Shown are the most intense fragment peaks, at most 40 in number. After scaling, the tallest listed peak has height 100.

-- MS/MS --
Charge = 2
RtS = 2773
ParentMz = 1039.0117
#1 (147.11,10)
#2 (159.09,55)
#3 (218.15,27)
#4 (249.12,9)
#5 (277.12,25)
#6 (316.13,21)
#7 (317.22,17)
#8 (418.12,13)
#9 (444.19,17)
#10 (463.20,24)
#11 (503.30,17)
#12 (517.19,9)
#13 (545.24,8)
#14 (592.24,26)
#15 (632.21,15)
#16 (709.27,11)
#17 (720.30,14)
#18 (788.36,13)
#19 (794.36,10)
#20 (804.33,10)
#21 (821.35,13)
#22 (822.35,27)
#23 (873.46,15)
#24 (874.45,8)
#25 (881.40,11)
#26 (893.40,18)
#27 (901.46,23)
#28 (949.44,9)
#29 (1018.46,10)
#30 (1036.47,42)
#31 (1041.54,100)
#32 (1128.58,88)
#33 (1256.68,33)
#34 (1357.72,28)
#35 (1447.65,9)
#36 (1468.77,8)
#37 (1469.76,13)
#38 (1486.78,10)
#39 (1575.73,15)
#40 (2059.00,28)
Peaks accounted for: 1041.54 (y10), 1128.58 (y11), 159.09 (immonium W), 1036.47 (b8), 1256.68 (y12), 1357.72 (y13), 218.15 (y2), 592.24 (b4), 277.12 (b2), 463.20 (b3), 316.13 (internal-EW), 317.22 (y3), 503.30 (y4), 444.19 (internal-WEQ), 873.46 (y8), 720.30 (b5), 821.35 (b6), 147.11 (y1), 1018.46 (b8-H2O), 804.33 (b6-NH3), 249.12 (a2), 949.44 (b7), 1468.77 (y14-NH3), 545.24 (internal-WEQT)
Call: FEWEQTKSPAGANQWVAK
Reliability: 99%
Other possibilities: -
Calculated mass: 2076.0065 Da | Mass error: +1.1 ppm | Explained intensity: 73% | Cleavages seen: 12 of 17 | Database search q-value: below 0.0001 | From protein: Catalase-peroxidase (katG, A0A8S8ZXI8) | Residues: 311-328 | Protein's organism: Sordaria macrospora | Observed mass: 2076.009 Da

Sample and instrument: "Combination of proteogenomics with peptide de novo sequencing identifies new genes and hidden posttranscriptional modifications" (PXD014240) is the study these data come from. Biological source: Sordaria macrospora. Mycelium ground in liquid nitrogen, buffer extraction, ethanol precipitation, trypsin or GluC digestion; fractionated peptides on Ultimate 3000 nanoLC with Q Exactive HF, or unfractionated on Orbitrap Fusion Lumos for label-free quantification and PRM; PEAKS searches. Sample details: strain: R19027 (wild type); genotype: wild type; genome: PRJNA391581; material: mycelium; time: 7 days; medium: BMM liquid medium; method: trypsin digestion, pH 8. Cleavage enzyme: trypsin.